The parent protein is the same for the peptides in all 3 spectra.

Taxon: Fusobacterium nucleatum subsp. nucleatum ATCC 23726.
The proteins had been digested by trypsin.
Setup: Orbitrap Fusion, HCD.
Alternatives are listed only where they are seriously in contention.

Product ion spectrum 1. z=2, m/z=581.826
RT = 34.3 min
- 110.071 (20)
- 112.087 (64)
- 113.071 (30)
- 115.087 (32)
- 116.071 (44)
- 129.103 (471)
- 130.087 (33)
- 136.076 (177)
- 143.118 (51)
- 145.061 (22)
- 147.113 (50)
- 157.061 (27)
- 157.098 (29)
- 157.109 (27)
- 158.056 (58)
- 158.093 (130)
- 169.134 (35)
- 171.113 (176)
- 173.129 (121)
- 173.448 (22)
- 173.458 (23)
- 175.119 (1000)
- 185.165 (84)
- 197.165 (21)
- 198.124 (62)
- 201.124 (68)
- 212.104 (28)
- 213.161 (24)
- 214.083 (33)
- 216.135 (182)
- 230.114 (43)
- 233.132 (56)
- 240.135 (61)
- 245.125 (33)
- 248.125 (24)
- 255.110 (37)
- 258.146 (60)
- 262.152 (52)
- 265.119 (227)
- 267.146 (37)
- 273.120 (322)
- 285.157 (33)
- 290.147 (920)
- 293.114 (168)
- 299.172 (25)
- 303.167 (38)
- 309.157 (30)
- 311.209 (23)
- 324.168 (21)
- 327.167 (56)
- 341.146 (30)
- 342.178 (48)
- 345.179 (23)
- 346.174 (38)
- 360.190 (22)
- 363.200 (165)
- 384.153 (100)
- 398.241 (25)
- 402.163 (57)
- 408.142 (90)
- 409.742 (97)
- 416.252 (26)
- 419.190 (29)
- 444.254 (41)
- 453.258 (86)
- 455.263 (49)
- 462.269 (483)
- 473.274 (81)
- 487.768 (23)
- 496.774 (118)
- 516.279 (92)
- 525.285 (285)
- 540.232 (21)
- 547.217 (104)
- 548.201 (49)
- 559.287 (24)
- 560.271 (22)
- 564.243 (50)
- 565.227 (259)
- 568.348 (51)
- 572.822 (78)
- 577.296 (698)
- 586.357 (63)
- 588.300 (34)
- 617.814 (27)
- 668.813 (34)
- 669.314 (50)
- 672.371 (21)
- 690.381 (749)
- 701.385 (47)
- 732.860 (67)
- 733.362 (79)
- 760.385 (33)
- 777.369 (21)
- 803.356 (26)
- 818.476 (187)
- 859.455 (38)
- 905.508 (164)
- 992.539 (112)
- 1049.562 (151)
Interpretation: LGSSKIDVTSR
Confidence: 0.99
Other candidates: -
Identified fragments: 175.119 [y1], 690.381 [y6], 577.296 [y5], 462.269 [y4], 525.285 [y10(2+)], 818.476 [y7], 216.135 [int. SK], 171.113 [b2], 363.200 [y3], 905.508 [y8], 1049.562 [y10], 158.093 [y1-NH3], 173.129 [int. VT-CO], 496.774 [y9(2+)], 992.539 [y9], 409.742 [y7(2+)], 516.279 [y10-H2O(2+)], 453.258 [y8(2+)], 473.274 [b5], 572.822 [precursor-H2O(2+)], 201.124 [int. VT], 112.087 [Imm-R-NH3], 586.357 [b6], 198.124 [int. SK-H2O], 240.135 [b3-H2O], 258.146 [b3], 327.167 [b4-H2O], 262.152 [y2], 143.118 [a2], 568.348 [b6-H2O], 455.263 [b5-H2O], 701.385 [b7], 444.254 [y4-H2O], 303.167 [int. SSK], 346.174 [y3-NH3], 245.125 [y2-NH3], 285.157 [int. SSK-H2O], 157.109 [y1-H2O], 416.252 [int. SSKI], 559.287 [y5-H2O], 345.179 [b4], 487.768 [y9-H2O(2+)], 560.271 [y5-NH3], 145.061 [int. GS], 360.190 [int. GSSK], 672.371 [y6-H2O]

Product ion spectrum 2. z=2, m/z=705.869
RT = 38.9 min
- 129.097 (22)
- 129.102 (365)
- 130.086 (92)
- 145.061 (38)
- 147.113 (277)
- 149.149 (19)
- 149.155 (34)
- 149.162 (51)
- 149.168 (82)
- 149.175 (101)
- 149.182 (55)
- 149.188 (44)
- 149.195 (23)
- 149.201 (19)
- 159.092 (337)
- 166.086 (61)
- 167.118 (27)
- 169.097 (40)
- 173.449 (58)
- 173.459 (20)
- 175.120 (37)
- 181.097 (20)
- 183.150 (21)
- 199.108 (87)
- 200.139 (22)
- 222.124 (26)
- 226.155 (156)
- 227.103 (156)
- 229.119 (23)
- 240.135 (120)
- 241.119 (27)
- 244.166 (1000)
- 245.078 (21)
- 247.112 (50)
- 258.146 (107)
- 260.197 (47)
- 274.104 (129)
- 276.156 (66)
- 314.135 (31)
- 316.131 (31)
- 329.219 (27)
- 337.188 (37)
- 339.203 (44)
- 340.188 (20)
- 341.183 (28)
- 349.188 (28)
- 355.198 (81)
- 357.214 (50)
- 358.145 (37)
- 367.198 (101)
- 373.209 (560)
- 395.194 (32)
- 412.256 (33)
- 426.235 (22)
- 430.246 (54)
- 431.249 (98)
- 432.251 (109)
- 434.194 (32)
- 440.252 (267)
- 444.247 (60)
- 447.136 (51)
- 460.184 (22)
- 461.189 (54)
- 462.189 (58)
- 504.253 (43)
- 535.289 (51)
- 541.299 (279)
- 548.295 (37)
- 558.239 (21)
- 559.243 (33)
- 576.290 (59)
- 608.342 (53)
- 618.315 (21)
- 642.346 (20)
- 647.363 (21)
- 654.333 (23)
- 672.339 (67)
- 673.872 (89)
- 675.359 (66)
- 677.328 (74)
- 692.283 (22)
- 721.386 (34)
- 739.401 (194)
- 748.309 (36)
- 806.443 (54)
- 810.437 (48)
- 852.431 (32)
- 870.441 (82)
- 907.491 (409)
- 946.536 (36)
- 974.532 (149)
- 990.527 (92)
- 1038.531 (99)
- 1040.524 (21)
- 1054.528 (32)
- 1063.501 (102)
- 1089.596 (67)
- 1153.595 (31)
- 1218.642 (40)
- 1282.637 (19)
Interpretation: KEVM(ox)PAPTPAPEK
Confidence: 0.99
Other candidates: -
Identified fragments: 373.209 [y3], 907.491 [y9], 129.102 [y1-H2O], 541.299 [y5], 147.113 [y1], 440.252 [b4-CH4SO], 739.401 [y7], 974.532 [b10-CH4SO], 240.135 [b2-H2O], 258.146 [b2], 367.198 [int. PAPT], 1038.531 [b10], 130.086 [y1-NH3], 990.527 [y10-CH4SO], 673.872 [precursor-CH4SO(2+)], 870.441 [b8], 355.198 [y3-H2O], 1089.596 [y11-CH4SO], 672.339 [b6], 276.156 [y2], 444.247 [y4], 806.443 [b8-CH4SO], 608.342 [b6-CH4SO], 535.289 [int. PAPTPA], 357.214 [b3], 810.437 [y8], 339.203 [b3-H2O], 504.253 [b4], 1218.642 [y12-CH4SO], 721.386 [y7-H2O], 395.194 [int. PAPE], 852.431 [b8-H2O], 1054.528 [y10], 1153.595 [y11], 316.131 [int. M(ox)PA], 241.119 [b2-NH3], 329.219 [a3], 654.333 [b6-H2O], 426.235 [y4-H2O], 340.188 [b3-NH3], 642.346 [y6], 1282.637 [y12]

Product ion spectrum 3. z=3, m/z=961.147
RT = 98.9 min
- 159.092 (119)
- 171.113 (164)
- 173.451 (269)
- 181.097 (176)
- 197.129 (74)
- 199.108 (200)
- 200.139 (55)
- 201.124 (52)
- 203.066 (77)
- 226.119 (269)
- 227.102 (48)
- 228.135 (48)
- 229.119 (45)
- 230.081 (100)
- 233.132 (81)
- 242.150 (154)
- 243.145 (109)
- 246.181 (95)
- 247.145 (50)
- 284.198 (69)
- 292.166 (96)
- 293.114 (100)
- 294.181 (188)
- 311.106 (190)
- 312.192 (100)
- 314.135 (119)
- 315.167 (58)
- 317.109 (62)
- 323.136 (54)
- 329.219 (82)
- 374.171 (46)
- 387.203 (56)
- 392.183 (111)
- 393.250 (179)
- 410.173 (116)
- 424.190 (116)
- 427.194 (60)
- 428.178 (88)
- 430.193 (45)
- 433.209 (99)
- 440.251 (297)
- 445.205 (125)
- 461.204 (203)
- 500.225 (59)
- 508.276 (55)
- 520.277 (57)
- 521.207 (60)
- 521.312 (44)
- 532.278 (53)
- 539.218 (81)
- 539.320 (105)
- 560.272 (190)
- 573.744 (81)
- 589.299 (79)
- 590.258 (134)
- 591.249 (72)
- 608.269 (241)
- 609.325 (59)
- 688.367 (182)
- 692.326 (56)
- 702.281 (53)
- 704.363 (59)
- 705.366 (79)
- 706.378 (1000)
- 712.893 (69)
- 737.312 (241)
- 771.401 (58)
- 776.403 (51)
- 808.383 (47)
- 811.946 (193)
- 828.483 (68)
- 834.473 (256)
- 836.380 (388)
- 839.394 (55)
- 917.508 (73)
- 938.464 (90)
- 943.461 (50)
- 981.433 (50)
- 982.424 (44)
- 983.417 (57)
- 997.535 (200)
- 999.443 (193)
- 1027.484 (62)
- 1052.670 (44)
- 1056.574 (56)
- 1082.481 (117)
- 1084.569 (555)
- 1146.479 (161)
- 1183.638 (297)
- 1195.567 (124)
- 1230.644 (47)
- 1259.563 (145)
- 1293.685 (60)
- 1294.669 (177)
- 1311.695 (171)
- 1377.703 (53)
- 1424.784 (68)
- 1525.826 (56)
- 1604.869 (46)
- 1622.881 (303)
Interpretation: DSNKYEVYM(ox)LPTLQVSYKPTDFVK
Confidence: 0.99
Other candidates: -
Identified fragments: 706.378 [y6], 1084.569 [y9], 836.380 [b7], 1622.881 [y14], 440.251 [int. PTLQ], 1183.638 [y10], 834.473 [y7], 608.269 [b5], 737.312 [b6], 461.204 [int. PTDF], 997.535 [y8], 199.108 [int. PT], 999.443 [b8], 811.946 [y14(2+)], 311.106 [int. YM(ox)], 560.272 [int. PTDFV], 294.181 [int. LPT-H2O], 688.367 [y6-H2O], 393.250 [y3], 1294.669 [y11-NH3], 181.097 [int. PT-H2O], 1311.695 [y11], 171.113 [int. PT-CO], 1146.479 [b9], 242.150 [int. LQ], 1259.563 [b10], 590.258 [b5-H2O], 445.205 [b4], 1195.567 [b10-CH4SO], 314.135 [int. PTD], 1082.481 [b9-CH4SO], 410.173 [int. VYM(ox)], 424.190 [int. YM(ox)L], 392.183 [int. YEV], 243.145 [int. NK], 539.320 [int. PTLQV], 293.114 [int. YE], 312.192 [int. LPT], 292.166 [int. KY], 246.181 [y2], 428.178 [b4-NH3], 539.218 [int. EVYM(ox)], 573.744 [b9(2+)], 203.066 [b2], 197.129 [y3(2+)], 712.893 [y12(2+)], 1424.784 [y12], 317.109 [b3], 1293.685 [y11-H2O], 427.194 [b4-H2O], 609.325 [y5], 500.225 [b8(2+)], 315.167 [int. QVS], 520.277 [int. KYEV], 1525.826 [y13], 508.276 [y4], 200.139 [int. QV-CO], 201.124 [int. EV-CO], 247.145 [int. FV], 981.433 [b8-H2O], 228.135 [int. QV], 808.383 [a7], 374.171 [int. YEV-H2O], 1604.869 [y14-H2O], 229.119 [int. EV], 982.424 [b8-NH3]

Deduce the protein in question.
Major outer membrane protein (HMPREF0397_1003, D5RCR8).

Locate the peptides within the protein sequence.
KEVMPAPTPAPEK (21-33), LGSSKIDVTSR (142-152), DSNKYEVYMLPTLQVSYKPTDFVK (308-331).

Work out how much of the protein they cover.
Coverage by residue: 48 of 368 (13%).